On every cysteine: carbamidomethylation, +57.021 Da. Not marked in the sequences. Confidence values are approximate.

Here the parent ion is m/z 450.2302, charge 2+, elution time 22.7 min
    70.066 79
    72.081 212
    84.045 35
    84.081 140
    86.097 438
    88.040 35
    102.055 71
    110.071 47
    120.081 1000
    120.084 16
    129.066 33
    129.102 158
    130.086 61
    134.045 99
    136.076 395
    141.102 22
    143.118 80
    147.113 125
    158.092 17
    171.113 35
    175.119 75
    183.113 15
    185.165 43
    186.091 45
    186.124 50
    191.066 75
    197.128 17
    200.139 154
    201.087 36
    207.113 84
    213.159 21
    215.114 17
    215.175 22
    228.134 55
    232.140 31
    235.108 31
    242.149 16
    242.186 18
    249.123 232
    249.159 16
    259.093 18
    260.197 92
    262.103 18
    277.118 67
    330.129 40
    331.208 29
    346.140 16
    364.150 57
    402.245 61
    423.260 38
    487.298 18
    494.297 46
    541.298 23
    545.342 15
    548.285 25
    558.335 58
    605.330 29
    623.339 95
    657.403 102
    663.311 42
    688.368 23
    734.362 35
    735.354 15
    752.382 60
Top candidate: FEEAYLK
P(correct): 99%
Modified residues: none
Elemental formula: C43H62N8O13
Calculated mass: 898.4436 Da
Precursor mass error: +2.5 ppm
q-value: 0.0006
From protein: NADPH-dependent glutamate synthase (Cst_c05270, L7VLN6)
Neutral mass: 898.446 Da
Annotation: 84.045 [immonium E-H2O]; 84.081 [immonium K-NH3]; 86.097 [immonium L/I]; 102.055 [immonium E]; 120.081 [immonium F]; 129.102 [y1-H2O+]; 130.086 [y1-NH3+]; 136.076 [immonium Y]; 147.113 [y1+]; 201.087 [internal EA]; 207.113 [internal AY-CO]; 235.108 [internal AY]; 242.186 [y2-H2O+]; 249.123 [a2+]; 259.093 [internal EE]; 260.197 [y2+]; 277.118 [b2+]; 330.129 [internal EEA]; 346.140 [internal EAY-H2O]; 364.150 [internal EAY]; 423.260 [y3+]; 494.297 [y4+]; 605.330 [y5-H2O+]; 623.339 [y5+]; 735.354 [y6-NH3+]; 752.382 [y6+]

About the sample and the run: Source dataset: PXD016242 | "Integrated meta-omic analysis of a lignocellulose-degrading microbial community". Sample details: organism: SEM1b microbial consortium (Ruminiclostridium thermocellum, Coprothermobacter proteolyticus, Methanothermobacter thermautotrophicus and others); material: cells from culture; medium: spruce cellulose medium; time: 23 h. Proteins were subjected to digestion with trypsin. Peptides were fragmented with HCD and the spectra were recorded on Q Exactive.